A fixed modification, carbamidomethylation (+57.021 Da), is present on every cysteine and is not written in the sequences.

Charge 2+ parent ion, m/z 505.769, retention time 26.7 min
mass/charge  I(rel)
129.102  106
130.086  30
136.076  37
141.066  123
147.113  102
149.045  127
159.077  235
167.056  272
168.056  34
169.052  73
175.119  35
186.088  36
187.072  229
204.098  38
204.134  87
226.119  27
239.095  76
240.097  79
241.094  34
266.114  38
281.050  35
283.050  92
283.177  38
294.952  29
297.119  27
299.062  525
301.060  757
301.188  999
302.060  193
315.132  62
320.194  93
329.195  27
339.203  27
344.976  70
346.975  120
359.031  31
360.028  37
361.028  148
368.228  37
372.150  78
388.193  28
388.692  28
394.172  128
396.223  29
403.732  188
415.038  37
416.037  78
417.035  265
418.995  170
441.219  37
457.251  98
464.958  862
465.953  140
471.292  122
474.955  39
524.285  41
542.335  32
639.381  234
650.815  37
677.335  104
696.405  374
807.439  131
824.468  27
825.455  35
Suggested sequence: GEQGPAGLPGK (99%)
Modified residues: none; Molecular formula: C43H71N13O15; Theoretical neutral mass: 1009.5193 Da; Intensity explained: 36%; Protein match: Collagen alpha-1(X) chain (COL10A1, Q03692); Organism: Homo sapiens; Precursor neutral mass: 1009.523 Da; Stretches of unproven order: G1-E2, G7-L8
Peak annotations: 129.102 (y1-H2O); 130.086 (y1-NH3); 147.113 (y1); 159.077 (a2); 187.072 (b2); 204.134 (y2); 226.119 (int(GPA)); 283.177 (y3-H2O); 297.119 (b3-H2O); 301.188 (y3); 315.132 (b3); 320.194 (y7^2+); 339.203 (int(PAGL)); 372.150 (b4); 471.292 (y5); 542.335 (y6); 639.381 (y7); 696.405 (y8); 807.439 (y9-NH3); 824.468 (y9)

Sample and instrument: In terms of species, the sample is from Homo sapiens. Digest: trypsin. These are HCD spectra.